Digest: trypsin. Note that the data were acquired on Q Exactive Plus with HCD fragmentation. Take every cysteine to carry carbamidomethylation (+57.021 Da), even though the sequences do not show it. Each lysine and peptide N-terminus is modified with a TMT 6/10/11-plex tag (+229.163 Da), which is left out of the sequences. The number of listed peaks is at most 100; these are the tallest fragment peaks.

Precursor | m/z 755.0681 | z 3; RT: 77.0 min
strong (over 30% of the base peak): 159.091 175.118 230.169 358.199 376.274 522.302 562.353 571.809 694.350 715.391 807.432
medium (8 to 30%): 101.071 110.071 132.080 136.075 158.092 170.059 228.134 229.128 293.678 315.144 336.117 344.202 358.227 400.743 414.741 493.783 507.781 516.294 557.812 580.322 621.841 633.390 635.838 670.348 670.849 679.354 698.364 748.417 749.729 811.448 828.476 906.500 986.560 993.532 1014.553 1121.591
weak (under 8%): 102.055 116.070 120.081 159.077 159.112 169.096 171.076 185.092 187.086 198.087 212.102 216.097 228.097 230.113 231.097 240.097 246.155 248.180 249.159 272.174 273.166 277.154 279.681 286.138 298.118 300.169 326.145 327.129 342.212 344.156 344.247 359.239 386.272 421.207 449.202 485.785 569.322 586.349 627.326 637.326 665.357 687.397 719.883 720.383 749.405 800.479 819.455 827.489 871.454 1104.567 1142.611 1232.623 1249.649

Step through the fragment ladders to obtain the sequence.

The precursor sits at m/z 755.0681 with charge 3+, so the neutral mass is 2262.182 Da.

y ladder, read from the C-terminal end, beginning with water plus a proton (19.018):
y1 175.118: +156.100 = R
y2 246.155: +71.037 = A
y3 359.239: +113.084 = L/I
y4 522.302: +163.063 = Y
y5 637.326: +115.024 = D
y6 694.350: +57.024 = G
y7 807.432: +113.082 = L/I
y8 906.500: +99.068 = V
y9 993.532: +87.032 = S
y10 1121.591: +128.059 = Q
y11 1249.649: +128.058 = Q
The gap from the last y ion to the whole peptide (MH+) is 1013.54, which corresponds to an unread stretch

Series: b; read from: N-terminus; start: a proton (1.007):
b1 386.272: +385.265 = R with the terminal +229.16
b3 586.349: +200.077 = maybe A + E; order not shown
b4 715.391: +129.042 = E
b5 828.476: +113.085 = L/I
b6 1014.553: +186.077 = W
b7 1142.611: +128.058 = Q

Sequence with mass gaps: R[200.077]ELWQQSVLGDYLAR. Read L as L or I.

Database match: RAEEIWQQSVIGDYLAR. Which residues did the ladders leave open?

200.077: AE, 200.080 by calculation
The whole peptide comes to 2262.196 Da, against 2262.182 measured.

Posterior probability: 99%
What each peak is:
101.071: Imm-Q
102.055: Imm-E
136.075: Imm-Y
158.092: y1-NH3+
159.091: Imm-W
175.118: y1+
198.087: int(QS-H2O)
216.097: int(QS)
229.128: y2-NH3+
230.169: intact tag
246.155: y2+
249.159: int(YL-CO)
272.174: int(IW-CO)
277.154: int(YL)
286.138: int(IGD)
293.678: b3++
300.169: int(IW)
315.144: int(WQ)
326.145: int(QQS-H2O)
336.117: int(GDY)
342.212: y3-NH3+
344.156: int(QQS)
358.199: b4++
359.239: y3+
386.272: b1+
414.741: b5++
449.202: int(IGDY)
507.781: b6++
522.302: y4+
569.322: b3-NH3+
571.809: b7++
586.349: b3+
627.326: b8-NH3++
635.838: b8++
637.326: y5+
670.348: b9-H2O++
670.849: b9-H2O++ isotope
679.354: b9++
687.397: a4+
694.350: y6+
698.364: b4-NH3+
715.391: b4+
719.883: b10-H2O++
720.383: b10-H2O++ isotope
800.479: a5+
807.432: y7+
811.448: b5-NH3+
828.476: b5+
871.454: b13++
906.500: y8+
986.560: a6+
993.532: y9+
1014.553: b6+
1104.567: y10-NH3+
1121.591: y10+
1142.611: b7+
1232.623: y11-NH3+
1249.649: y11+